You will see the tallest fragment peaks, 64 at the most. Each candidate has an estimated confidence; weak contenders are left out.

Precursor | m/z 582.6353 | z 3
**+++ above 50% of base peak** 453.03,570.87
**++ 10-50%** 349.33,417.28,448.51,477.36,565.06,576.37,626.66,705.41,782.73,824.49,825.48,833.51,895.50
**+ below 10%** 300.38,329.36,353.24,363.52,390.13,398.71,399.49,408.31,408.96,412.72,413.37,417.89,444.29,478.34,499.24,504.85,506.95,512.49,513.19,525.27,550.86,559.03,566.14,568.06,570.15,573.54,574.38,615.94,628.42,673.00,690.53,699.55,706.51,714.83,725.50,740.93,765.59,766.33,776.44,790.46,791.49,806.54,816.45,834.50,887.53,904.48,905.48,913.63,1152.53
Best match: ESTAKEPVAQEVQTTK, 99%
Chemical formula: C73H124N20O29 | Monoisotopic mass: 1744.8843 Da | Bonds covered: 8 of 15 | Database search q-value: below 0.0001 | Observed mass: 1744.884 Da
Fragment annotation: 453.03 y8++, 824.49 b8-H2O+, 705.41 y6+, 448.51 b9-H2O++, 477.36 y4+, 833.51 y7+, 349.33 y3+, 576.37 y5+, 895.50 b9-H2O+, 825.48 b8-H2O+ M+1, 417.28 y7++, 904.48 y8+, 512.49 b10-H2O++, 834.50 y7+ M+1, 706.51 y6+ M+1, 887.53 y8-NH3+, 905.48 y8+ M+1, 550.86 y10++, 628.42 b6-H2O+, 765.59 y14++, 353.24 y6++, 478.34 y4+ M+1, 699.55 b13++, 816.45 y7-NH3+, 913.63 b9+

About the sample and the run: Organisms in this study: Bathymodiolus thermophilus and Bathymodiolus azoricus. Experimental condition: material: gill tissue. Peptides were produced with trypsin as the protease. Low-resolution MS/MS; allow 0.5 m/z on fragment masses.